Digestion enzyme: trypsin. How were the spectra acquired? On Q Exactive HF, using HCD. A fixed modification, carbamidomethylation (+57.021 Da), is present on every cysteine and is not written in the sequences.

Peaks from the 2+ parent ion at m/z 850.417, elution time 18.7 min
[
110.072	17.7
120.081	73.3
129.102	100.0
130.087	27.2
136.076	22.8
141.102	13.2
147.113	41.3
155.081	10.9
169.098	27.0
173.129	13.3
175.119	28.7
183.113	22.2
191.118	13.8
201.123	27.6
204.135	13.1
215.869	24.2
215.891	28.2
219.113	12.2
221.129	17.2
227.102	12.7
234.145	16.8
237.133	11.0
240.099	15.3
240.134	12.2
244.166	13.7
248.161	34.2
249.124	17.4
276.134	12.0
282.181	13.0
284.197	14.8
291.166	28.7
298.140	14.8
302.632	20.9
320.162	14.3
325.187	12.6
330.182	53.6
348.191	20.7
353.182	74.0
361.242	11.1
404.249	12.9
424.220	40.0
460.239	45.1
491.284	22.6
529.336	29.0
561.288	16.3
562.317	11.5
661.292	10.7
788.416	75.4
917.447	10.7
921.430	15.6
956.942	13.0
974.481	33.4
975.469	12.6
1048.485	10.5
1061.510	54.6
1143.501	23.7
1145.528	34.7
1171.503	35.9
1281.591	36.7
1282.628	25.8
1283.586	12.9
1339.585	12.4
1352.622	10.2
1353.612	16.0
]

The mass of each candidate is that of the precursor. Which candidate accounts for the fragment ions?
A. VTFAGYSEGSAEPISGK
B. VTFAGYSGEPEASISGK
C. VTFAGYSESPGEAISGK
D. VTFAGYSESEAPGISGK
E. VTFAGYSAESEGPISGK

Option: B; peptide: VTFAGYSGEPEASISGK. Count the b and y ions that match: 11 for A, 14 for B, 10 for C, 10 for D and 10 for E.

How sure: 99%
Peak labels: y1-H2O 129.102, y8 788.416, Imm-F 120.081, y11 1061.510, b3-H2O 330.182, y1 147.113, y13 1281.591, y10 974.481, y3 291.166, b2 201.123, y1-NH3 130.087, Imm-Y 136.076, y5 491.284, b2-H2O 183.113, b3 348.191, int(PEA) 298.140, int(TFA) 320.162, a2 173.129, y2 204.135, y4 404.249, int(FAG) 276.134, y6 562.317, y9 917.447, y14 1352.622